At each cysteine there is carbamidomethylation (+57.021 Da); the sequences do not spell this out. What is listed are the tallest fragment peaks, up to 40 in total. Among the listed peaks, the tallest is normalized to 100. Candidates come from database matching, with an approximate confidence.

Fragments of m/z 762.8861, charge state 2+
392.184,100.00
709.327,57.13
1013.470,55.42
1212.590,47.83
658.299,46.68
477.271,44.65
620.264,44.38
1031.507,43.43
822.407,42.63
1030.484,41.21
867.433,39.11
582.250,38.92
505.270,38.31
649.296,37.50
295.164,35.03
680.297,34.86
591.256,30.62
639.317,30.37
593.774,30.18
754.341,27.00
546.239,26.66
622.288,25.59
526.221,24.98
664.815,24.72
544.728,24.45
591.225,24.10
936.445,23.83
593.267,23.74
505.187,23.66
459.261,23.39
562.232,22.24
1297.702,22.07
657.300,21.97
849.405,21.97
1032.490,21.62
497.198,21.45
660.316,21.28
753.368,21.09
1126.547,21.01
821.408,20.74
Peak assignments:
y2	295.16
b3	392.18
b4	505.27
b6	753.37
b7	867.43
b8	1030.48
y4-H2O	477.27
b7-H2O	849.41
b8-NH3	1013.47
b9-NH3	1126.55
b10-H2O	1212.59
Best hit: YLDLFTNYISLY
Match confidence: 99%
Modified residues: none
Elemental formula: C75H105N13O21
Precursor mass error: +1.9 ppm
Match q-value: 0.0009
Protein: ER lumen protein-retaining receptor 1 (KDELR1, P24390)
Species: Homo sapiens
Measured neutral mass: 1523.758 Da
Cleavage: one end was not made by the enzyme
Residues whose order the peaks leave open: Y1-D3, F5-T6, I9-S10, L11-Y12

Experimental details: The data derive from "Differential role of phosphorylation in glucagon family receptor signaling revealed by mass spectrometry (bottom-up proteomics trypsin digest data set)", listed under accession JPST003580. The analysed material came from Homo sapiens. Proteolytic enzyme: trypsin.